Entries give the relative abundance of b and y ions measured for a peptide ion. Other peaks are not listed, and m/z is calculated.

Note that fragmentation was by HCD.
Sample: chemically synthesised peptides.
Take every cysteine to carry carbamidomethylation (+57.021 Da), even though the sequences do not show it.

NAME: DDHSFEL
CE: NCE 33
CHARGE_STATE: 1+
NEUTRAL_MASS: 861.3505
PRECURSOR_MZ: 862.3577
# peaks
261.145:2 <y2>
368.120:100 <b3>
455.152:77 <b4>
602.221:17 <b5>
632.304:10 <y5>
731.263:29 <b6>
747.331:2 <y6>

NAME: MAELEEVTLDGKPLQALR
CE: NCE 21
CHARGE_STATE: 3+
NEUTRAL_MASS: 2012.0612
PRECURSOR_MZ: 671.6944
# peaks
175.119:1 <y1>
203.085:49 <b2>
332.127:36 <b3>
349.221:5 <y6^2>
441.780:6 <y8^2>
445.212:14 <b4>
499.293:7 <y9^2>
555.835:6 <y10^2>
574.254:7 <b5>
606.359:21 <y11^2>
655.893:17 <y12^2>
658.824:1 <b12^2>
697.436:13 <y6>
703.297:4 <b6>
720.414:33 <y13^2>
784.936:67 <y14^2>
802.365:4 <b7>
841.478:63 <y15^2>
882.552:3 <y8>
903.413:2 <b8>
905.999:100 <y16^2>
941.518:53 <y17^2>

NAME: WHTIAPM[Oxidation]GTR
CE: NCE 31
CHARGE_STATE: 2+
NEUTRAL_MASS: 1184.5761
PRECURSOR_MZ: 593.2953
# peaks
175.119:5 <y1>
324.146:100 <b2>
333.188:2 <y3>
425.193:14 <b3>
500.256:24 <y9^2>
538.277:1 <b4>
577.276:15 <y5>
609.314:2 <b5>
648.313:17 <y6>
761.397:25 <y7>
862.445:63 <y8>
999.504:2 <y9>

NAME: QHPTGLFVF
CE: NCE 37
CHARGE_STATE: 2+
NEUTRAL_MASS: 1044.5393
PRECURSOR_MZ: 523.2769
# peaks
166.086:100 <y1>
265.155:22 <y2>
266.125:25 <b2>
363.178:2 <b3>
391.203:1 <b7^2>
464.225:2 <b4>
521.247:10 <b5>
634.331:67 <b6>
781.399:64 <b7>
880.468:5 <b8>